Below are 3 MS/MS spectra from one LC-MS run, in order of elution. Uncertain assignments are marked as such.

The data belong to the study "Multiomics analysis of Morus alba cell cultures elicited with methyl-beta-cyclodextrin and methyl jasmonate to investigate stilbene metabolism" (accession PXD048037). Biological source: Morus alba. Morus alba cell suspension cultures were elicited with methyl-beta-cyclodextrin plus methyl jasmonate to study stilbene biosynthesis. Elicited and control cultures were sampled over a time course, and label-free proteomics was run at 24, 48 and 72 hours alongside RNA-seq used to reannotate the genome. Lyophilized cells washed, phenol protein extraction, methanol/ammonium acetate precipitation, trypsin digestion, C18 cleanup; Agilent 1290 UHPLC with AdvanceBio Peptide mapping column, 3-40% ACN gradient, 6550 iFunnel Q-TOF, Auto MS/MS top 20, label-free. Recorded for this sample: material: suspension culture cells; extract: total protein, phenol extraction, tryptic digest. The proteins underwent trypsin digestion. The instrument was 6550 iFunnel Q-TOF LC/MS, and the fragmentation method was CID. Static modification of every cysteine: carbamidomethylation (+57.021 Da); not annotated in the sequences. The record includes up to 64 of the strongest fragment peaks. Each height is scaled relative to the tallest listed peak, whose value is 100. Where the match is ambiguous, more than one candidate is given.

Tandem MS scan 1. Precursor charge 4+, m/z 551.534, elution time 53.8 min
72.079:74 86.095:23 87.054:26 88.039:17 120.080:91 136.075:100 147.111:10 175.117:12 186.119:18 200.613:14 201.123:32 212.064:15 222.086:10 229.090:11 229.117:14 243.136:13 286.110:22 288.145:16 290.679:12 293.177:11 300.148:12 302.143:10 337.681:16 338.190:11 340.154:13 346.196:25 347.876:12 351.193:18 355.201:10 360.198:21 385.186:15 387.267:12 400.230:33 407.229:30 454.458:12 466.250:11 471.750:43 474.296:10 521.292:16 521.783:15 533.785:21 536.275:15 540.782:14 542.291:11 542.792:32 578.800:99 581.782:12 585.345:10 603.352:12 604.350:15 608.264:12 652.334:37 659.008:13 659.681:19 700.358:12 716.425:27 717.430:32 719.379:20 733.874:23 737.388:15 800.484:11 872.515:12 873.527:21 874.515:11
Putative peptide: unknown

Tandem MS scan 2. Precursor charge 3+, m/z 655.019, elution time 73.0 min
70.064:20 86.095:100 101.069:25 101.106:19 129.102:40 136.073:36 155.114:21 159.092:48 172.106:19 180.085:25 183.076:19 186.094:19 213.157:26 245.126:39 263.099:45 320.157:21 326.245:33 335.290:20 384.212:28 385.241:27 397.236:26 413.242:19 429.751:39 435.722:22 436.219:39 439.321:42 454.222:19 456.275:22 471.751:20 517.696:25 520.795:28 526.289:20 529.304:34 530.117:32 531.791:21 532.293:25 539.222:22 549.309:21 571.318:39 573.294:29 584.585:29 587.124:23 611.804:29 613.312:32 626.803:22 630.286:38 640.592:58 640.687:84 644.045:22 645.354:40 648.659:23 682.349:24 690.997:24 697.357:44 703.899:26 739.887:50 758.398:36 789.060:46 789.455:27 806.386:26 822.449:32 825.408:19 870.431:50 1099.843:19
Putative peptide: (+43.01)-YLKPNLEPDHIAPWVK 30%; YLK(+43.01)PNLEPDHIAPWVK 5%
Annotation for the first candidate: 70.064 (imm(P)), 86.095 (imm(L/I)), 101.106 (imm(K)), 129.102 (y1-H2O), 136.073 (imm(Y)), 159.092 (imm(W)), 320.157 (b2), 529.304 (y4), 531.791 (y9++), 532.293 (y9++ 13C), 682.349 (b11++), 758.398 (y13++), 822.449 (y14++)

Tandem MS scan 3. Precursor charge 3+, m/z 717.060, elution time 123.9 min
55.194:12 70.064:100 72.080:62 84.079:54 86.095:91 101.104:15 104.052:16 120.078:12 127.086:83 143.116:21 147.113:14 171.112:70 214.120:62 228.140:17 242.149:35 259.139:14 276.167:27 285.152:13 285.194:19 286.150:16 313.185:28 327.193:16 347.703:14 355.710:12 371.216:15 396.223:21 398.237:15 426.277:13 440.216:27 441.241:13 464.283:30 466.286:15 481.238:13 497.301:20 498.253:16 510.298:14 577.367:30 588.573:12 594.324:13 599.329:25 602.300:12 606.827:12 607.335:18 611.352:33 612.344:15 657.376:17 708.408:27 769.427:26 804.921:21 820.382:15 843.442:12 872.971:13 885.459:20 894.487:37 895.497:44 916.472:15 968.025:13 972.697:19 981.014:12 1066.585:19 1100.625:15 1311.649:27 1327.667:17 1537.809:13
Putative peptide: VAAAALNP(+15.99)IDFK(+27.99)WMLGLFK 65%; VAAAALNPIDFK(+27.99)W(+15.99)MLGLFK 15%; VAAAALNPIDFK(+27.99)WM(+15.99)LGLFK 10%
Annotation for the first candidate: 70.064 (imm(P)), 72.080 (imm(V)), 84.079 (imm(K-NH3)), 86.095 (imm(L/I)), 104.052 (imm(M)), 143.116 (a2), 147.113 (y1), 171.112 (b2), 214.120 (int. AAA), 242.149 (b3), 285.152 (int. AAAA), 313.185 (b4), 464.283 (y4), 497.301 (b6), 577.367 (y5), 594.324 (b7-NH3), 599.329 (y9++), 611.352 (b7), 708.408 (y6), 843.442 (b15++), 894.487 (y7), 981.014 (y17-H2O++)